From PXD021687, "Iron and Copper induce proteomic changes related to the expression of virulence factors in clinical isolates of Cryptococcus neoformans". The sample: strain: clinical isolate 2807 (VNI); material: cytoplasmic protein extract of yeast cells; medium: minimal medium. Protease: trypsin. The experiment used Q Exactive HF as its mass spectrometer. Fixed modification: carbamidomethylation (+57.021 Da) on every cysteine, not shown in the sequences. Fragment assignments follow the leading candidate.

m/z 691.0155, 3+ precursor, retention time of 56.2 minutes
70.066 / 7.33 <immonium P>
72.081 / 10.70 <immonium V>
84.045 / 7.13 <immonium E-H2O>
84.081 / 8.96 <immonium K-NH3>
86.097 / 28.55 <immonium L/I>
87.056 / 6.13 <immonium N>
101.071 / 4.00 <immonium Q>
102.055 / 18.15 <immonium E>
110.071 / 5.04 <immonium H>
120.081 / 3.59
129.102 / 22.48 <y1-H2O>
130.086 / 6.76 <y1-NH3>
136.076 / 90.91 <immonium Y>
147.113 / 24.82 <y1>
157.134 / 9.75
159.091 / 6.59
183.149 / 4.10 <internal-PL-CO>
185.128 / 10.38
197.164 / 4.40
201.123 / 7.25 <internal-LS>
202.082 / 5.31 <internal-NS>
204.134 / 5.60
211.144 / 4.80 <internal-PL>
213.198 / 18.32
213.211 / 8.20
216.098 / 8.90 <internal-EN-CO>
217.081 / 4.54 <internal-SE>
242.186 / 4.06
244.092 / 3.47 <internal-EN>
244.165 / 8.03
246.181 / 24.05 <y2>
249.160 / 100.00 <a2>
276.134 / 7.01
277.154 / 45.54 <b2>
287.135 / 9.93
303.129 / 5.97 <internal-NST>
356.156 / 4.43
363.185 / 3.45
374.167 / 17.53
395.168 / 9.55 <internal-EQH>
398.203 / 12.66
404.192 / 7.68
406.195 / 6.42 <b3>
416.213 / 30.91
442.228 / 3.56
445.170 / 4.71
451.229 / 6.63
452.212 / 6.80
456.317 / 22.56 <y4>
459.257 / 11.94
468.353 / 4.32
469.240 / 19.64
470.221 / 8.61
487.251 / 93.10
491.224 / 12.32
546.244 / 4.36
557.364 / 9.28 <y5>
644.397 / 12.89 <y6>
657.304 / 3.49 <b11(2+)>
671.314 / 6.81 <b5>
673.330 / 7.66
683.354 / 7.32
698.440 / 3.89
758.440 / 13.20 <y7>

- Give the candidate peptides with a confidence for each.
  YLEQHPLSSEENSTPIVK
Match probability: 99%
Next best: none in contention

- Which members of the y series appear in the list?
  y1, y2, y4, y5, y6 and y7.